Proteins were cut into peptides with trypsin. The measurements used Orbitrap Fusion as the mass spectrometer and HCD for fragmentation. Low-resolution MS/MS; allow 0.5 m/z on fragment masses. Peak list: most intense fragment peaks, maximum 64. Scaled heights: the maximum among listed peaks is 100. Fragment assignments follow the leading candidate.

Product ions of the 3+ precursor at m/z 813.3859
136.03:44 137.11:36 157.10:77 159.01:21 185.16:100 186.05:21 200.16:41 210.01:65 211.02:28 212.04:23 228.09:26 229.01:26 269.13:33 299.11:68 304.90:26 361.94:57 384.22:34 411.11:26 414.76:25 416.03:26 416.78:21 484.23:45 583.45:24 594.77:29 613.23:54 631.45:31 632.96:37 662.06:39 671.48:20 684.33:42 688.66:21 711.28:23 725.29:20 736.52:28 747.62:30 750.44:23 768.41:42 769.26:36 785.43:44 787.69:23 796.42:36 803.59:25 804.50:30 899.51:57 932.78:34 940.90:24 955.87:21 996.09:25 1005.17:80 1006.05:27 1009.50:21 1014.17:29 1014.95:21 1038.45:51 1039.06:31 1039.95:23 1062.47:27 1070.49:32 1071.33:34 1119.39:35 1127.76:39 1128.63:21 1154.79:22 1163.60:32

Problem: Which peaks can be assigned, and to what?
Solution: y2 +NK(+8.01) (269.13); y4 +TN (484.23); y5 +E (613.23); y6 +A (684.33); y7 +T (785.43); y8 +N (899.51); y9 +Y (1062.47); y17(2+) (1014.17); y18(2+) +I (1070.49); y19(2+) +N (1127.76); b2 +IA (185.16); b3 +N (299.11); b12(2+) (688.66); a2 (157.10); y16-NH3(2+) or y16-H2O(2+) (940.90); immonium Y (136.03)

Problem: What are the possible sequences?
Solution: IANIEQNHLDNNYNTAETNNK(+8.01) - 99%